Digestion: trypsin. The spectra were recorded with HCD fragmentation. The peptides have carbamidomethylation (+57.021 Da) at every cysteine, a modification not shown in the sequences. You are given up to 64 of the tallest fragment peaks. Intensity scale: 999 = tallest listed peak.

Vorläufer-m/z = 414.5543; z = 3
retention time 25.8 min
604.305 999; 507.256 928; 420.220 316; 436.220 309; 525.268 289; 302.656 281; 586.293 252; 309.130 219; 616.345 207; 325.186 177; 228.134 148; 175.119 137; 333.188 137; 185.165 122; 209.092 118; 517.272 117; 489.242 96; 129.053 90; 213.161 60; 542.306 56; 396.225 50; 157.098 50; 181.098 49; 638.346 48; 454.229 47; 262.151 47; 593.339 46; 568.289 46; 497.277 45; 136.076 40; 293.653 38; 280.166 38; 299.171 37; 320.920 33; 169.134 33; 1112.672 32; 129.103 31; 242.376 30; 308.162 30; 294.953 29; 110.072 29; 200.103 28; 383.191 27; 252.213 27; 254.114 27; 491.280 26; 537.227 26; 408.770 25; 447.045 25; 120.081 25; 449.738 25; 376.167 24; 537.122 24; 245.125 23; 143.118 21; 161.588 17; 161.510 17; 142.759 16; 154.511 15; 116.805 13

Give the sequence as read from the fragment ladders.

The precursor at m/z 414.5543, charge 3+, has a neutral mass of 1240.641 Da.

The y series is read from the C-terminus and starts from water plus a proton (19.018):
y1 175.119: +156.101 = R
y2 262.151: +87.032 = S
y3 333.188: +71.037 = A
y4 420.220: +87.032 = S
y5 507.256: +87.036 = S
y6 604.305: +97.049 = P
Delta mass, final y ion to intact peptide (MH+): 637.34 = a gap that this step does not resolve

b ladder, read from the N-terminal end, beginning with a proton (1.007):
b? 454.229: +453.222 = a gap that this step does not resolve
b? 525.268: +71.039 = A
b? 638.346: +113.078 = L/I

These singly charged ions give only part of the sequence: <gap 453.222>ALPSSASR. L is written for L/I.

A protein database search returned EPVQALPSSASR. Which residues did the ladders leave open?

EPVQ accounts for the 453.222 gap (calc. 453.222).
Total: 1240.641 Da calculated, 1240.641 Da from the precursor.

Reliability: secure, 99%
Assigned peaks:
m/z 175.119: y1
m/z 262.151: y2
m/z 333.188: y3
m/z 420.220: y4
m/z 507.256: y5
m/z 604.305: y6
m/z 302.656: y6^2+
m/z 454.229: b4
m/z 525.268: b5
m/z 638.346: b6
m/z 245.125: y2-17
m/z 489.242: y5-18
m/z 586.293: y6-18
m/z 293.653: y6-18^2+
m/z 449.738: y9-18^2+
m/z 209.092: b2-18
m/z 308.162: b3-18
m/z 436.220: b4-18
m/z 200.103: internal QA
m/z 228.134: internal VQ
m/z 299.171: internal VQA
m/z 325.186: internal PVQ
m/z 396.225: internal PVQA